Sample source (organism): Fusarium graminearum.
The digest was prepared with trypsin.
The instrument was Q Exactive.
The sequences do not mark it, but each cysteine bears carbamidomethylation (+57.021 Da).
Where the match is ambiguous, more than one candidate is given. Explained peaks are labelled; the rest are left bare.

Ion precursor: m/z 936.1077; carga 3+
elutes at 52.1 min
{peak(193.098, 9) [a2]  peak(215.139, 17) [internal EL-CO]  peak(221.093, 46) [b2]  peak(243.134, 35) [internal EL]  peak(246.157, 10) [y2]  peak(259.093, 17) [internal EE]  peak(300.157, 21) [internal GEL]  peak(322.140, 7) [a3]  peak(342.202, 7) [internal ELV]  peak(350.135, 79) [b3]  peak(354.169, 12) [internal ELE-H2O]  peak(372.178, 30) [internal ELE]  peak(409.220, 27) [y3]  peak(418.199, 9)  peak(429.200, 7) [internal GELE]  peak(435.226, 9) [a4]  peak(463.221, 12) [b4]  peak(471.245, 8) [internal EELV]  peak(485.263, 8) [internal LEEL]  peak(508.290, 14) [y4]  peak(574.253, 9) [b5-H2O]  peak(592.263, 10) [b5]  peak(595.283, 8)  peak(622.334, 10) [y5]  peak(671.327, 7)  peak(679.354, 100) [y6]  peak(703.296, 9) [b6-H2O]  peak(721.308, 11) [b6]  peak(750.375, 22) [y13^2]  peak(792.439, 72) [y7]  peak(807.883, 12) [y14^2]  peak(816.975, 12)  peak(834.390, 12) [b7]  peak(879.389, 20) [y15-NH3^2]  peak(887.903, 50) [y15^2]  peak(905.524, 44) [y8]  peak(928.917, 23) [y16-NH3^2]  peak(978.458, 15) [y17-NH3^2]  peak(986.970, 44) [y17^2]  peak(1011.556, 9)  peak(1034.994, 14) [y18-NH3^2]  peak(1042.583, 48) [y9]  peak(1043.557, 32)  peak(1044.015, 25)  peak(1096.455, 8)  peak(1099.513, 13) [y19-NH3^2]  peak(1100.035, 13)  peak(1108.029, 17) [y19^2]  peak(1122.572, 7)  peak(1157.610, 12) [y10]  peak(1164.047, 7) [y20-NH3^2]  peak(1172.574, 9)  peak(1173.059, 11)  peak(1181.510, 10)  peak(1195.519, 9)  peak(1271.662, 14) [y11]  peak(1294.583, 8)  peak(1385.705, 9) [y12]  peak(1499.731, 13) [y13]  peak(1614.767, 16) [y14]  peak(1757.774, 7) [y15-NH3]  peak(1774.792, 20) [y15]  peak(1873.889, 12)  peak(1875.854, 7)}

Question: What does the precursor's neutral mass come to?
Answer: The expression (m/z − 1.00728) × 3 evaluates to 2805.301 Da.

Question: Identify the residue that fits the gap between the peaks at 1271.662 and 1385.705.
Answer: For a gap of 114.043, the match is asparagine (N), with residue mass 114.043.

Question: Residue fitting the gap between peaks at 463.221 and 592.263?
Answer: Measured gap 129.042 versus residue mass 129.043: a match to glutamate (E).

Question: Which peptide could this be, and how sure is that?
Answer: YGELEELVVCDNNNDHLIGNVYAR
How sure: secure
Runners-up: none

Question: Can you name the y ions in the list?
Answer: y2, y3, y4, y5, y6, y7, y8, y9, y10, y11, y12, y13, y14, y15, y17 and y19.

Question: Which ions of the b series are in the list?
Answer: b2, b3, b4, b5, b6 and b7.